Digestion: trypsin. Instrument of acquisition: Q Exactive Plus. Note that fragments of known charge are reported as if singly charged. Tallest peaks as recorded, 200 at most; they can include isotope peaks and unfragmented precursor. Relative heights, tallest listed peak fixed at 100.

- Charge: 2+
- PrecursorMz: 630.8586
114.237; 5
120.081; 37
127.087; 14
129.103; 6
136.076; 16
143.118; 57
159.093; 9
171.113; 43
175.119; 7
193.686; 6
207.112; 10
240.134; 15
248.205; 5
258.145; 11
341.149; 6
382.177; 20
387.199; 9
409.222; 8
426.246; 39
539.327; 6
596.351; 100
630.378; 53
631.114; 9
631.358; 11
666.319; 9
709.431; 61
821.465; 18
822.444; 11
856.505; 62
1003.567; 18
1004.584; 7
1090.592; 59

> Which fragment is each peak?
[(120.081, "immonium F"), (143.118, "a2"), (171.113, "b2"), (175.119, "y1"), (240.134, "b3-H2O"), (258.145, "b3"), (382.177, "internal SFF"), (387.199, "b4-H2O"), (409.222, "y4-NH3"), (426.246, "y4"), (539.327, "y5"), (596.351, "y6"), (709.431, "y7"), (856.505, "y8"), (1003.567, "y9"), (1090.592, "y10")]

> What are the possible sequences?
AVSFFLGLPGPR (prob. 0.99)

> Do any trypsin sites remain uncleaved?
No site was missed.

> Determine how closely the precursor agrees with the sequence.
Using the theoretical m/z of 630.8586, one obtains an error of 0.0 ppm.

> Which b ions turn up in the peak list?
b2 and b3.